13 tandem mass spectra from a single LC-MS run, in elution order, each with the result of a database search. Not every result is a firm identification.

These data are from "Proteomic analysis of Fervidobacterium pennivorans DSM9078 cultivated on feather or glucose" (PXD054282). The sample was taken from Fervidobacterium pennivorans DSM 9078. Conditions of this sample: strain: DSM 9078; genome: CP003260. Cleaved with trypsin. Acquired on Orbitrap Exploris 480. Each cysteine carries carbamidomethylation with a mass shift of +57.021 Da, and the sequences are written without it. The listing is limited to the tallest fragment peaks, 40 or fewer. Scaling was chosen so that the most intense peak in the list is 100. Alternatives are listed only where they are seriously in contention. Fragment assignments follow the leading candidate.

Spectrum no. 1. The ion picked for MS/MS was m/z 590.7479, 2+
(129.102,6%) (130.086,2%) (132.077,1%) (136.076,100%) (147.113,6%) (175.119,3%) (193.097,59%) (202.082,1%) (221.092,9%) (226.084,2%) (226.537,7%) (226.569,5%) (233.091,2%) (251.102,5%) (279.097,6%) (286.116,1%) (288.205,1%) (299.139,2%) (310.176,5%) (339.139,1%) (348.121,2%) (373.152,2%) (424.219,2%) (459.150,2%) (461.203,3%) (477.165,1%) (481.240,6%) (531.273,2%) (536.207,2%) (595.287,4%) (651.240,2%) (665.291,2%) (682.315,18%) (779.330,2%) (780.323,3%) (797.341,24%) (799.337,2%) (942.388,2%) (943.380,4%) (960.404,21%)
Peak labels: 147.113 (y1) | 310.176 (y2) | 424.219 (y3) | 481.240 (y4) | 595.287 (y5) | 682.315 (y6) | 797.341 (y7) | 960.404 (y8) | 221.092 (b2) | 129.102 (y1-18) | 130.086 (y1-17) | 665.291 (y6-17) | 779.330 (y7-18) | 780.323 (y7-17) | 942.388 (y8-18) | 943.380 (y8-17) | 193.097 (a2) | 202.082 (internal SN) | 251.102 (internal YD-28) | 279.097 (internal YD) | 286.116 (internal NGN) | 136.076 (imm Y)
Top candidate: GYYDSNGNYK (0.99)

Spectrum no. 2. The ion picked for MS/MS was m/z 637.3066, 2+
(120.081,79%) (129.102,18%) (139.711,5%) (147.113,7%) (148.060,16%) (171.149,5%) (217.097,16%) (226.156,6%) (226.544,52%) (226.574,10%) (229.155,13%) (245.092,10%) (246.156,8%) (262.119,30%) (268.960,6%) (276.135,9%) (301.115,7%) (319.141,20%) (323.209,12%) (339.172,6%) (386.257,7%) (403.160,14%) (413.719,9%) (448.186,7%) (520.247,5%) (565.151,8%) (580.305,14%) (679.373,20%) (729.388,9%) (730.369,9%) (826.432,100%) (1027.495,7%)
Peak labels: 148.060 (y1) | 729.388 (y6) | 826.432 (y7) | 413.719 (y7^2) | 262.119 (b2) | 319.141 (b3) | 448.186 (b4) | 1027.495 (b9) | 245.092 (b2-17) | 226.156 (internal PK) | 301.115 (internal NGE) | 323.209 (internal PPK) | 120.081 (imm F)
Top candidate: FNGEPPKEQVE (0.99)

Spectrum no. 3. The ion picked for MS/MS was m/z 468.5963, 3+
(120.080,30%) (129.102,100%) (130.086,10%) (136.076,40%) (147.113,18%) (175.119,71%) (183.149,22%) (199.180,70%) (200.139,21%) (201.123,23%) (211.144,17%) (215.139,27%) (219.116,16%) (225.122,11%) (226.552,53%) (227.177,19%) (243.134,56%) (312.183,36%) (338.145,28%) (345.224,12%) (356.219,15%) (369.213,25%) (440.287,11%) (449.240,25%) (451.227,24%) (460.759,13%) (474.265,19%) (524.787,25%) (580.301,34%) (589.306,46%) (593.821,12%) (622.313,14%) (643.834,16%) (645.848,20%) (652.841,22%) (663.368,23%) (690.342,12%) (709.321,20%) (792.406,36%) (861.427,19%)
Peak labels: 175.119 (y1) | 312.183 (y2) | 449.240 (y3) | 225.122 (y3^2) | 663.368 (y5) | 792.406 (y6) | 460.759 (y7^2) | 524.787 (y9^2) | 589.306 (y10^2) | 645.848 (y11^2) | 227.177 (b2) | 356.219 (b3) | 580.301 (y10-18^2) | 199.180 (a2)
Top candidate: LLEGAKETIHHR (0.99)

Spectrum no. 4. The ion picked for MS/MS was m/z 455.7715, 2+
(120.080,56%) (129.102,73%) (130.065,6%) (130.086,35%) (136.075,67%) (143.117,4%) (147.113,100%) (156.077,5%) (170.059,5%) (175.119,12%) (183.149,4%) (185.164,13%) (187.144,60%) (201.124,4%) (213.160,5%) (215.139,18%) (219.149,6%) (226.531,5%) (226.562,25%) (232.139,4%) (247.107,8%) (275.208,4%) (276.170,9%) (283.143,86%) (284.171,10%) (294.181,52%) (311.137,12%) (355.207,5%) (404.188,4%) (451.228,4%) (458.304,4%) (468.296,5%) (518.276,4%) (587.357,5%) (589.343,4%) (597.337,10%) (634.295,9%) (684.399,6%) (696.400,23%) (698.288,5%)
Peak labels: 147.113 (y1) | 284.171 (y2) | 355.207 (y3) | 468.296 (y4) | 597.337 (y5) | 696.400 (y6) | 215.139 (b2) | 129.102 (y1-18) | 130.086 (y1-17) | 187.144 (a2) | 451.228 (internal EIAH)
Top candidate: TLVEIAHK (0.99)

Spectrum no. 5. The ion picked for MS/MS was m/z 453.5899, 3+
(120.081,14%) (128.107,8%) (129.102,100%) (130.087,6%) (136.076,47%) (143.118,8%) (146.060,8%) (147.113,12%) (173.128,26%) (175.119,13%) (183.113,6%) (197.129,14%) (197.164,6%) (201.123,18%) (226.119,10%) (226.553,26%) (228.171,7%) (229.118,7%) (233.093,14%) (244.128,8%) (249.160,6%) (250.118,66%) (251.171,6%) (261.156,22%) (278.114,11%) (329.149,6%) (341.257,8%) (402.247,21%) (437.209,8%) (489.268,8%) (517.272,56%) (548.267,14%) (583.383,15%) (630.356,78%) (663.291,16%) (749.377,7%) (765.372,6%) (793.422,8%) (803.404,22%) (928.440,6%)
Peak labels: 147.113 (y1) | 261.156 (y2) | 548.267 (y5) | 663.291 (y6) | 228.171 (b2) | 341.257 (b3) | 583.383 (b5) | 129.102 (y1-18) | 130.087 (y1-17) | 244.128 (y2-17)
Top candidate: KVLLELDGTENK (0.90)

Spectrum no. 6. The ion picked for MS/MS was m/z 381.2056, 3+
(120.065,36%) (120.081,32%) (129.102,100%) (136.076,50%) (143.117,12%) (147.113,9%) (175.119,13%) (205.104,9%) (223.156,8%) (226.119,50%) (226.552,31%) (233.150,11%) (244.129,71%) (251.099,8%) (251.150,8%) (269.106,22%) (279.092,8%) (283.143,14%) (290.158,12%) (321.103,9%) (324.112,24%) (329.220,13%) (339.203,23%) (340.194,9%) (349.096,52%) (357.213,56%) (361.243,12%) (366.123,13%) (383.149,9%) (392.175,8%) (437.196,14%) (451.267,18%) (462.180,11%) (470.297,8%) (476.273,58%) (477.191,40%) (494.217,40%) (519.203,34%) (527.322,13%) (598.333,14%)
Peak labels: 120.065 (y1) | 233.150 (y2) | 361.243 (y3) | 476.273 (y4) | 383.149 (b3) | 366.123 (b3-17)
Top candidate: NMHIGIDKIT (0.75) or anything else (0.25)

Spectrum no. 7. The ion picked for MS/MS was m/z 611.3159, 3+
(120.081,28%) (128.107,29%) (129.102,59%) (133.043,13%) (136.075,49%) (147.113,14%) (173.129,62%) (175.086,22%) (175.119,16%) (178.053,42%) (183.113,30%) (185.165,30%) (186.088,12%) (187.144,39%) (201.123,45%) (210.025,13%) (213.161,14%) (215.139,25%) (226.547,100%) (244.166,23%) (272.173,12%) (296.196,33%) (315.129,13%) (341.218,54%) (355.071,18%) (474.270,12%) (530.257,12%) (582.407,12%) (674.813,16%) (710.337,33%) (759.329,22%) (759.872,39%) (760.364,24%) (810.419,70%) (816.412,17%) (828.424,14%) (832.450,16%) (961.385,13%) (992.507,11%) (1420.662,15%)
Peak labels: 147.113 (y1) | 244.166 (y2) | 341.218 (y3) | 828.424 (y6) | 674.813 (y10^2) | 710.337 (y11^2) | 759.872 (y12^2) | 816.412 (y13^2) | 201.123 (b2) | 129.102 (y1-18) | 810.419 (y6-18) | 183.113 (b2-18) | 296.196 (b3-18) | 173.129 (a2) | 185.165 (internal LV-28) | 186.088 (internal AN) | 187.144 (internal TL-28) | 213.161 (internal LV) | 215.139 (internal TL) | 315.129 (internal ANE) | 136.075 (imm Y)
Top candidate: VTLVANENYW[Oxidation]REPPK (0.70) or anything else (0.30)

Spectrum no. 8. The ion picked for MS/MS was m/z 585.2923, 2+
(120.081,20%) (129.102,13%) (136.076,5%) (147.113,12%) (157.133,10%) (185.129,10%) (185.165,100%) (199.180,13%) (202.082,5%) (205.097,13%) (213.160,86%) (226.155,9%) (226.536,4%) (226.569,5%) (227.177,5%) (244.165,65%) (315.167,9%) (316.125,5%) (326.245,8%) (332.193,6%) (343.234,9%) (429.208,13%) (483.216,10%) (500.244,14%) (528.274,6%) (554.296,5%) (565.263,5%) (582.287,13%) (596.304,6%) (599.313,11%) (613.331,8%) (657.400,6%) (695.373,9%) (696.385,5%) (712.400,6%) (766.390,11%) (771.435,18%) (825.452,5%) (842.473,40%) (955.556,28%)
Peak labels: 147.113 (y1) | 332.193 (y3) | 766.390 (y7) | 205.097 (b2) | 129.102 (y1-18) | 315.167 (y3-17) | 120.081 (imm F)
Top candidate: FGAQGFMVNAK (0.75) or anything else (0.25)

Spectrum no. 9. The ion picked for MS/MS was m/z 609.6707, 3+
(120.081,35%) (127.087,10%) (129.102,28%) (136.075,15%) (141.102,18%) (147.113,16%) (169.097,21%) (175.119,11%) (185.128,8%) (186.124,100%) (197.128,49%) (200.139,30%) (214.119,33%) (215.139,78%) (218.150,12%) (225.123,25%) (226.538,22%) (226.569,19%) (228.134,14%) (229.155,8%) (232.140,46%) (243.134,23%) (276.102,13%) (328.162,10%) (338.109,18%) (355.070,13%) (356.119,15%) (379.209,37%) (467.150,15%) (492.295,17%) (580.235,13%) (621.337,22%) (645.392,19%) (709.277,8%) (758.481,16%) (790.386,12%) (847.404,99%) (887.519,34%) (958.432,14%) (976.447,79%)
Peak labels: 147.113 (y1) | 218.150 (y2) | 645.392 (y6) | 758.481 (y7) | 887.519 (y8) | 214.119 (b2) | 328.162 (b3) | 129.102 (y1-18) | 200.139 (y2-18) | 492.295 (y9-17^2) | 186.124 (a2)
Top candidate: NVNLGTNNIEIADKIAK (0.90)

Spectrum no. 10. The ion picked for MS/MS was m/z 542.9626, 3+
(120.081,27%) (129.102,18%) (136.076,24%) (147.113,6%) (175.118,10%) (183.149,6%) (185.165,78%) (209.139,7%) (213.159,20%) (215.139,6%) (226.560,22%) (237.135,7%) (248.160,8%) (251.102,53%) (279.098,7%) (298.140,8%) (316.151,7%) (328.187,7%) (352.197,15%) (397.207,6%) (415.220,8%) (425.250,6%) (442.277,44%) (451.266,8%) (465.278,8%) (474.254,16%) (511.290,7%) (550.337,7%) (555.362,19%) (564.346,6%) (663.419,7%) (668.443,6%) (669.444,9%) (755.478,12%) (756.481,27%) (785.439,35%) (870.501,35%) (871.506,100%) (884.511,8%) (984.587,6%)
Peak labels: 147.113 (y1) | 248.160 (y2) | 474.254 (y4) | 785.439 (y7) | 884.511 (y8) | 511.290 (y9^2) | 279.098 (b2) | 129.102 (y1-18) | 251.102 (a2) | 352.197 (internal TIH) | 451.266 (internal TIHV) | 136.076 (imm Y)
Top candidate: DYITIHVPLTPETK (0.99)

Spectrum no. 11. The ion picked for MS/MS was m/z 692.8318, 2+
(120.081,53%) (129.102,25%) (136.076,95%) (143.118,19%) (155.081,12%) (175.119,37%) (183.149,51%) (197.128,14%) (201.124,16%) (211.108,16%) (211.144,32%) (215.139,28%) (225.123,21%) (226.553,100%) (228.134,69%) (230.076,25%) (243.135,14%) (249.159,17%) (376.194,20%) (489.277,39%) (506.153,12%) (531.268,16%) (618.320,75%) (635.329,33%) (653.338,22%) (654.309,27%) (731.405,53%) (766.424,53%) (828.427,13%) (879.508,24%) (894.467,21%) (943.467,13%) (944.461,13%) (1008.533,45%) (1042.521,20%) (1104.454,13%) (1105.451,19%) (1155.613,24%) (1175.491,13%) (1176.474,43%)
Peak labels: 175.119 (y1) | 653.338 (y4) | 766.424 (y5) | 879.508 (y6) | 230.076 (b3) | 506.153 (b5) | 635.329 (y4-18) | 136.076 (imm Y)
Top candidate: DGGM[Oxidation]EIIW[Oxidation]YLR (0.70) or anything else (0.30)

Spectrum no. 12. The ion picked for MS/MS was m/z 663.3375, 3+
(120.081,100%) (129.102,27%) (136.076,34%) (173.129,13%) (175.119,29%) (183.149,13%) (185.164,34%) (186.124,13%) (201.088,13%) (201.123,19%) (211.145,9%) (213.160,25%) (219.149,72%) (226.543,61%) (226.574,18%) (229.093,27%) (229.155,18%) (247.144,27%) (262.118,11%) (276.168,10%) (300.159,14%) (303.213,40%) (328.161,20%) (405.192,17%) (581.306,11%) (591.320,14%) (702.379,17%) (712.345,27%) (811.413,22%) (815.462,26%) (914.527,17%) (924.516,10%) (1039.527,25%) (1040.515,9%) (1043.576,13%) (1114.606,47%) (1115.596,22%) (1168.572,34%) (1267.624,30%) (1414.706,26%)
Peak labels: 175.119 (y1) | 303.213 (y2) | 581.306 (y4) | 712.345 (y5) | 811.413 (y6) | 1039.527 (y8) | 1168.572 (y9) | 1267.624 (y10) | 1414.706 (y11) | 247.144 (b2) | 219.149 (a2) | 185.164 (internal LV-28) | 213.160 (internal LV) | 229.093 (internal NN) | 262.118 (internal FN) | 328.161 (internal NNV) | 120.081 (imm F) | 136.076 (imm Y)
Top candidate: VFNNVFVEDLVMYDKR (0.99)

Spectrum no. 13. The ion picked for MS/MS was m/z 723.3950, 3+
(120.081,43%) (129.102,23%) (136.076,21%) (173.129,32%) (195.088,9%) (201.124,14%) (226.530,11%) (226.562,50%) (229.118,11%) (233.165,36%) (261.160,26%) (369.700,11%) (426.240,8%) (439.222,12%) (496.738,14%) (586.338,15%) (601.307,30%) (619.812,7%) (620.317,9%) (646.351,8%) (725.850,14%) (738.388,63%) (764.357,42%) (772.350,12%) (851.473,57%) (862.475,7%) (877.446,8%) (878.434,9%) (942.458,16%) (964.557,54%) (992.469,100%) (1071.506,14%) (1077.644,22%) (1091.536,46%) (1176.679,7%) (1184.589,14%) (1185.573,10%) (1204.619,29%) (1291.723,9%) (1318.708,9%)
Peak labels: 738.388 (y6) | 369.700 (y6^2) | 851.473 (y7) | 426.240 (y7^2) | 964.557 (y8) | 1077.644 (y9) | 764.357 (b6) | 877.446 (b7) | 439.222 (b7^2) | 992.469 (b8) | 496.738 (b8^2) | 1091.536 (b9) | 1204.619 (b10) | 862.475 (b14^2) | 201.124 (internal LD-28) | 229.118 (internal LD) | 136.076 (imm Y)
Top candidate: RLDTDYIDVLLLHRPDTL (0.90)